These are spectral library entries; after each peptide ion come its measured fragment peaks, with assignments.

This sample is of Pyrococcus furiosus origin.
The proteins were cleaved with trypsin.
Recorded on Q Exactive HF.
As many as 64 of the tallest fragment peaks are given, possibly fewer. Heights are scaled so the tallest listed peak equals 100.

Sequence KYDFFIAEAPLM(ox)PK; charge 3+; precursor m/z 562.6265
```text
120.081 -> I=85 F immonium,
129.102 -> I=21 y1-H2O,
165.055 -> I=23,
201.088 -> I=17 int. AE,
211.143 -> I=21 int. PL,
231.148 -> I=15,
244.166 -> I=34 y2,
255.121 -> I=14,
256.210 -> I=14,
301.173 -> I=78 y5++,
303.084 -> I=25,
303.530 -> I=28,
358.179 -> I=63 int. PLM(ox),
391.203 -> I=20 y3,
534.163 -> I=14,
537.341 -> I=100 y5-CH4SO,
554.263 -> I=22 b4,
601.339 -> I=95 y5,
608.375 -> I=15 y6-CH4SO,
665.501 -> I=16,
672.373 -> I=16 y6,
673.328 -> I=20,
701.332 -> I=53 b5,
733.933 -> I=15,
814.414 -> I=18 b6,
1633.986 -> I=22
```
Assignment confidence: 0.99

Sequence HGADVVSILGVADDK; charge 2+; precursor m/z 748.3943
```text
110.072 -> I=99 H immonium,
129.098 -> I=41,
130.086 -> I=12 y1-NH3,
147.113 -> I=26 y1,
149.828 -> I=5,
167.093 -> I=12 a2,
195.088 -> I=43 b2,
196.073 -> I=7,
206.628 -> I=90,
214.083 -> I=9,
226.118 -> I=6,
228.139 -> I=5,
240.099 -> I=34,
241.083 -> I=11,
244.131 -> I=6 y2-H2O,
248.115 -> I=20 b3-H2O,
258.109 -> I=100,
259.145 -> I=6,
261.156 -> I=7,
262.140 -> I=46 y2,
266.124 -> I=8 b3,
271.814 -> I=7,
353.181 -> I=8,
360.228 -> I=7,
371.193 -> I=28,
377.165 -> I=12 y3,
381.152 -> I=37 b4,
448.203 -> I=19 y4,
480.223 -> I=11 b5,
507.261 -> I=10,
579.291 -> I=14 b6,
604.292 -> I=24 y6,
666.327 -> I=8 b7,
703.355 -> I=11,
847.460 -> I=7,
949.512 -> I=12 b10,
962.480 -> I=8,
1358.737 -> I=8 y14
```
Assignment confidence: 0.99

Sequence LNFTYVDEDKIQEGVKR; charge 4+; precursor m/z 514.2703
```text
120.081 -> I=51 F immonium,
123.117 -> I=9,
124.146 -> I=16,
129.102 -> I=58,
130.087 -> I=8,
136.076 -> I=100 Y immonium,
147.113 -> I=11,
175.120 -> I=47 y1,
176.107 -> I=9,
183.114 -> I=31,
190.359 -> I=8,
200.138 -> I=11 a2,
216.124 -> I=25,
220.695 -> I=8,
221.130 -> I=15,
228.134 -> I=27 b2,
234.125 -> I=17,
235.145 -> I=12,
237.124 -> I=34 int. TY-CO,
244.131 -> I=10 int. DK,
246.134 -> I=30,
265.120 -> I=13 int. TY,
280.127 -> I=9,
285.453 -> I=8,
459.303 -> I=13 y4,
479.289 -> I=11 y8++,
588.343 -> I=12 y5,
658.844 -> I=43 y11++,
659.337 -> I=14,
699.395 -> I=38,
708.376 -> I=15 y12++,
708.878 -> I=22 y12++ 13C,
716.404 -> I=35 y6,
733.433 -> I=13,
789.920 -> I=18 y13++,
790.411 -> I=18,
829.494 -> I=27 y7,
840.452 -> I=9,
840.929 -> I=10,
928.548 -> I=10,
1085.727 -> I=10,
1696.914 -> I=11
```
Assignment confidence: 0.99